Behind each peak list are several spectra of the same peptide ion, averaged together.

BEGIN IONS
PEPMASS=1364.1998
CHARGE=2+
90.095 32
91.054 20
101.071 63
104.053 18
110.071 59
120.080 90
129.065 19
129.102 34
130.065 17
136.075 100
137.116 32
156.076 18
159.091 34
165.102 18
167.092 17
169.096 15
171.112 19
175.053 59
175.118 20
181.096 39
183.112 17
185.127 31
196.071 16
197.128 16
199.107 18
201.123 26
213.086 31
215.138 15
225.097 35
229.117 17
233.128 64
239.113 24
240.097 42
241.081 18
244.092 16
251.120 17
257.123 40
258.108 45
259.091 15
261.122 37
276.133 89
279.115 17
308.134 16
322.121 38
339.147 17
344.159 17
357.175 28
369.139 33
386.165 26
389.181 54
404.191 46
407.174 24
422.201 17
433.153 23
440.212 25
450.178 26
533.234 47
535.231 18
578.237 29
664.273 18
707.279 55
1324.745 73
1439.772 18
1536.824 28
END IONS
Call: (ac)-MFQQEVTITAPN(deam)GLHTRPAAQFVK - 45%; MFQQEVTITAPN(deam)GLHTRPAAQFVK(ac) - 15%
The fragments leave the site open.
Fragment matches, taking the likeliest candidate: 101.071 imm. Q, 104.053 imm. M, 110.071 imm. H, 120.080 imm. F, 129.102 y1-H2O, 1324.745 y12, 1439.772 y13, 1536.824 y14

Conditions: Sample: Escherichia coli. Acquired with HCD fragmentation.